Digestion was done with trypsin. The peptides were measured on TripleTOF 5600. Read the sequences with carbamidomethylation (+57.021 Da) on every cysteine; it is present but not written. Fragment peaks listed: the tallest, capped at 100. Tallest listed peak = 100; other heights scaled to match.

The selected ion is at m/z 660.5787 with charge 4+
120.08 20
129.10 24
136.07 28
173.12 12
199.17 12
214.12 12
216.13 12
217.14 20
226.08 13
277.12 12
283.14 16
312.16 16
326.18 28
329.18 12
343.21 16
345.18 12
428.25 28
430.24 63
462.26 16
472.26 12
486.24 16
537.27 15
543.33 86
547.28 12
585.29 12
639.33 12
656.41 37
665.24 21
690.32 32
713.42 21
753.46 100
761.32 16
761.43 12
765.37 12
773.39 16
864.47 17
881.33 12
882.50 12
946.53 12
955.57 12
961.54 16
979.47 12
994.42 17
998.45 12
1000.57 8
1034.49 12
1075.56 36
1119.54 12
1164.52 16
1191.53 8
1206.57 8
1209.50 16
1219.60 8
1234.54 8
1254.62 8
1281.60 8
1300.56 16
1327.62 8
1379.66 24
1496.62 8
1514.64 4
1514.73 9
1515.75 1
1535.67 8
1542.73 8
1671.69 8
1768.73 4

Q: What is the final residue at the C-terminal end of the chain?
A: R, arginine.

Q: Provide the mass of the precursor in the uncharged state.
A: By the relation M = (m/z − 1.00728) × 4, M is 2638.286 Da.

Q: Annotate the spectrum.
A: 343.21 [y3] | 430.24 [y4] | 543.33 [y5] | 656.41 [y6] | 753.46 [y7] | 882.50 [y8] | 773.39 [y14++] | 216.13 [b2] | 864.47 [b7] | 979.47 [b8] | 1379.66 [b12] | 690.32 [b12++] | 1542.73 [b13] | 326.18 [y3-NH3] | 1191.53 [b10-H2O] | 136.07 [imm Y]

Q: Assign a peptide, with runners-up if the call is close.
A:
#1 SKLTDYRDDDIGYTNEPIISPAR (prob. 98%)

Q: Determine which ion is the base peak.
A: The ion y7 gives the peak at m/z 753.46; it corresponds to the last 7 residues (PIISPAR), charge 1+.

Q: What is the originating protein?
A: Emerin (Emery-Dreifuss muscular dystrophy) (A0A8C2G1I7), residues 102 to 124 (not unique: other genes encoding it, 1).

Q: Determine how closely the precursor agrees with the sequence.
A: That is an error of -0.7 ppm, since the calculated m/z is 660.5791.

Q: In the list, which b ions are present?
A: b2, b7, b8, b12 and b13.